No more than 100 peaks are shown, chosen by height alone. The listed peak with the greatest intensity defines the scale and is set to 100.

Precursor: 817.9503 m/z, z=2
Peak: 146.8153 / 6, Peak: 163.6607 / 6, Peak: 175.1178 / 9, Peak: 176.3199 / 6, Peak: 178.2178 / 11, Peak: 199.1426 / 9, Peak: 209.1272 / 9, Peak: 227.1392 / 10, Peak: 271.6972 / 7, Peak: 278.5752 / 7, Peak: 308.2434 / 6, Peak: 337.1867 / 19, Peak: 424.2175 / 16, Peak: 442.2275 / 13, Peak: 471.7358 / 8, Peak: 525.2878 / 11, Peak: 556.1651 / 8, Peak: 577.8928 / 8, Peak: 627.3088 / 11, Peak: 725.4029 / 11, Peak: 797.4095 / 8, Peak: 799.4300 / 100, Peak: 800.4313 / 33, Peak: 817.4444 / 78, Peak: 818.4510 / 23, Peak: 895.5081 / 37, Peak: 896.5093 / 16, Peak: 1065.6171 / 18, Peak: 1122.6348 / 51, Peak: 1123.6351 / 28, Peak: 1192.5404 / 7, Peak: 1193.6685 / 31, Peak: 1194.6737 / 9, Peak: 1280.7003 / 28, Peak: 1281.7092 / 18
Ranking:
1) [+26.0157]-ISQSAGGIGLSIHNVR (very likely, 90%)
Theoretical neutral mass: 1633.8900 Da | Precursor mass error: -2.4 ppm | Explained intensity: 54% | Cleavages seen: 11 of 15 | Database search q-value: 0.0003 | Organism: Flavobacterium johnsoniae | Order not fixed by the main ion series: I1-S2, S11-I12, H13-V15
Fragment assignments:
m/z 175.1178: y1
m/z 199.1426: a2
m/z 209.1272: b2-H2O
m/z 227.1392: b2
m/z 337.1867: b3-H2O
m/z 424.2175: b4-H2O
m/z 442.2275: b4
m/z 525.2878: y4
m/z 627.3088: b7
m/z 725.4029: y6
m/z 797.4095: b9
m/z 895.5081: y8
m/z 896.5093: y8 isotope
m/z 1065.6171: y10
m/z 1122.6348: y11
m/z 1123.6351: y11 isotope
m/z 1193.6685: y12
m/z 1194.6737: y12 isotope
m/z 1280.7003: y13
m/z 1281.7092: y13 isotope

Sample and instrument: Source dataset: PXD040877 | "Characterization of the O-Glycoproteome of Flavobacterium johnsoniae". Source organism: Flavobacterium johnsoniae UW101. Conditions of this sample: strain: UW101; extract: SDS-PAGE gel bands, trypsin digest. Peptides were generated by digestion with trypsin. Note that the instrument was Orbitrap Fusion Lumos.